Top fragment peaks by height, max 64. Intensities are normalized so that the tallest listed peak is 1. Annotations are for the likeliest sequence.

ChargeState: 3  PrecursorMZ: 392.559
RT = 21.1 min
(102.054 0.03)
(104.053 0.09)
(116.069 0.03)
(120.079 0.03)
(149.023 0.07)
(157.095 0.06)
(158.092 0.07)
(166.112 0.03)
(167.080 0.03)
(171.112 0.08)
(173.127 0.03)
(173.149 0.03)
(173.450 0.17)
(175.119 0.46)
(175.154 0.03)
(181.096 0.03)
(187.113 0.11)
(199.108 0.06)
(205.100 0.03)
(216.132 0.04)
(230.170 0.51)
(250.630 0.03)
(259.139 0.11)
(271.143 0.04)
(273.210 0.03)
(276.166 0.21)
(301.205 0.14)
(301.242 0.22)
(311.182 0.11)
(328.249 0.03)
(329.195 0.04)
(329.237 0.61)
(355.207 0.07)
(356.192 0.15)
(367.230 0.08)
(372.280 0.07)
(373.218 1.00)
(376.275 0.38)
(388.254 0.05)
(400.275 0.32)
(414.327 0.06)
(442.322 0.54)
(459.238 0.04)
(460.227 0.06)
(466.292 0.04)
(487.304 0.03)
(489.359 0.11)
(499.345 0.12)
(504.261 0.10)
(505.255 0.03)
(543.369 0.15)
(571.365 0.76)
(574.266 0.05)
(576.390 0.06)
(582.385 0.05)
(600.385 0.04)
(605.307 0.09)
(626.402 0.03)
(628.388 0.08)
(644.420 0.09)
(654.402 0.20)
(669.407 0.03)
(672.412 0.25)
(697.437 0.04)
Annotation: 175.119: y1+; 276.166: y2+; 373.218: y3+; 187.113: y3++; 504.261: y4+; 605.307: y5+; 329.237: b1+; 442.322: b2+; 571.365: b3+; 672.412: b4+; 158.092: y1-NH3+; 259.139: y2-NH3+; 355.207: y3-H2O+; 356.192: y3-NH3+; 654.402: b4-H2O+; 301.242: a1+; 414.327: a2+; 543.369: a3+; 644.420: a4+; 171.112: internal PT-CO; 181.096: internal PT-H2O; 199.108: internal PT; 102.054: immonium E; 104.053: immonium M; 230.170: intact tag
Proposed peptides: {"(tmt)-VLETMPTR": "99%"}
Mods: a TMT 6/10/11-plex tag on the N-terminus
Elemental formula: C48[13C]4H91N12[15N]O15S
Intensity explained: 69%
Backbone bonds with an ion: 7 of 7
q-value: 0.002
Order not shown by the fragments: none

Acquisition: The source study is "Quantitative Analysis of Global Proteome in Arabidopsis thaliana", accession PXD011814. Source organism: Arabidopsis thaliana. The enzyme used for digestion was trypsin. Spectra from Q Exactive, fragmentation method HCD.